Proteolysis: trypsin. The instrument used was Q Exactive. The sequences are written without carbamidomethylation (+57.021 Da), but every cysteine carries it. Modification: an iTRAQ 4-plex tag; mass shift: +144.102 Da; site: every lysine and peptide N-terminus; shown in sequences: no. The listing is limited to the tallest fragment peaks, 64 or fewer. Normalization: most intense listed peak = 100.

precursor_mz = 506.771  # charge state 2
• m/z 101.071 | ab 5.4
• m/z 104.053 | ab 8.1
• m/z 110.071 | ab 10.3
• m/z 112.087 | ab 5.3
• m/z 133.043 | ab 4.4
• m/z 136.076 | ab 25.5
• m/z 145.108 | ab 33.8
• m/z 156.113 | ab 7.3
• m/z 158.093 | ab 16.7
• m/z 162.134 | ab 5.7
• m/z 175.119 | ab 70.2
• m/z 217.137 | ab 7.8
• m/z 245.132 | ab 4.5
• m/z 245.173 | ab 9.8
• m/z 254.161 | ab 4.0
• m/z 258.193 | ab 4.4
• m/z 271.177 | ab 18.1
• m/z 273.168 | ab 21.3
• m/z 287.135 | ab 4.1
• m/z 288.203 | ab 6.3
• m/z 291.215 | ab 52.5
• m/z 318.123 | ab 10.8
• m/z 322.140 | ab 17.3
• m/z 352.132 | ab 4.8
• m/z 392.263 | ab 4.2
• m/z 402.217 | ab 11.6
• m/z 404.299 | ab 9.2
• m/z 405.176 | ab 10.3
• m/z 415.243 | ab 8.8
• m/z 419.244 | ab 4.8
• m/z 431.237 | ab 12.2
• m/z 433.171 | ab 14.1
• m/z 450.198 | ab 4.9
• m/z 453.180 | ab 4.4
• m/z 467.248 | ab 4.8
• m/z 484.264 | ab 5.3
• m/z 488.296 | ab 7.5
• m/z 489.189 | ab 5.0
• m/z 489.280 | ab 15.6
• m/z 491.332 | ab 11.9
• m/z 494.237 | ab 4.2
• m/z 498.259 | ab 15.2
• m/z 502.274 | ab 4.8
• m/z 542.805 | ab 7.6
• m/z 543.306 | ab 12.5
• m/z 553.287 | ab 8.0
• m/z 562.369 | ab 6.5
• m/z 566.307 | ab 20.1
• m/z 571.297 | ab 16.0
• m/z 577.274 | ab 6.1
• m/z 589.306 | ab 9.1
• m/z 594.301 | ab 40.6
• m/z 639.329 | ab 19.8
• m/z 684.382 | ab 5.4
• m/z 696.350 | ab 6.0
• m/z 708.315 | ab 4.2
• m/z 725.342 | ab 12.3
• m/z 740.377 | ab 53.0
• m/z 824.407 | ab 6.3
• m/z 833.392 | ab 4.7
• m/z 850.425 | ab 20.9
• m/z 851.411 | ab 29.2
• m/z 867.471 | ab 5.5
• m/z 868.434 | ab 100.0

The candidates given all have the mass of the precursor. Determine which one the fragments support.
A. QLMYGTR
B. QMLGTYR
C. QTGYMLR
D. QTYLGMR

Option C.

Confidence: very high, 99%
Peak assignments: 175.12 y1, 740.38 y6, 594.30 b4, 145.11 whole tag, 136.08 immonium Y, 273.17 b1, 566.31 a4, 639.33 y5, 271.18 y2-NH3, 322.14 internal TGY, 158.09 y1-NH3, 498.26 precursor-NH3^2+, 725.34 b5, 431.24 b3, 402.22 y3-NH3, 245.17 a1, 104.05 immonium M, 288.20 y2, 577.27 b4-NH3, 101.07 immonium Q, 112.09 immonium R-NH3, 352.13 internal GYM, 419.24 y3, 453.18 internal TGYM, 708.32 b5-NH3